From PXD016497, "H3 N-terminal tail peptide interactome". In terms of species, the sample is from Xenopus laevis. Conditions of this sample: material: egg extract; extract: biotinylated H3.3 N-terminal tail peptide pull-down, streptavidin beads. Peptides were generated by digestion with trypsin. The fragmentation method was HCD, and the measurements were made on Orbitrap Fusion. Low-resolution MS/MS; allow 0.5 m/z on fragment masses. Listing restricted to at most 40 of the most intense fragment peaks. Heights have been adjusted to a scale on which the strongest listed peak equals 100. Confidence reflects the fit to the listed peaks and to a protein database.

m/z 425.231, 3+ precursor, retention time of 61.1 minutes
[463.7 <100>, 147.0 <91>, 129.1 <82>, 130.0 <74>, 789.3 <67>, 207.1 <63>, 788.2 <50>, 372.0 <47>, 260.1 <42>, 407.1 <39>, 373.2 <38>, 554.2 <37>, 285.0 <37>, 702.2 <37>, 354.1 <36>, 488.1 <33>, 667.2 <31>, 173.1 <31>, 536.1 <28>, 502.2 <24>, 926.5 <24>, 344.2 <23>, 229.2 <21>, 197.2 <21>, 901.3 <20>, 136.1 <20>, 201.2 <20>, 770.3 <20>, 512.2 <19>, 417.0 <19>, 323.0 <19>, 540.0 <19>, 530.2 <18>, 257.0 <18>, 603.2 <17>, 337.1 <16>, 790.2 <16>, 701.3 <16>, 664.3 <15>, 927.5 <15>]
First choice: LSFHSVDDLIK
Conf.: 0.99
PTMs: none
Chemical formula: C58H92N14O18
Calculated monoisotopic mass: 1272.6714 Da
Bonds covered: 8 of 10
Observed mass: 1272.671 Da
Ion assignments:
y8^2: 463.7
y1: 147.0
y1-18: 129.1
y7: 789.3
y2: 260.1
y3: 373.2
y4: 488.1
a2: 173.1
y8: 926.5
b8: 901.3
b2: 201.2
y5: 603.2
y7 iso1: 790.2
y8 iso1: 927.5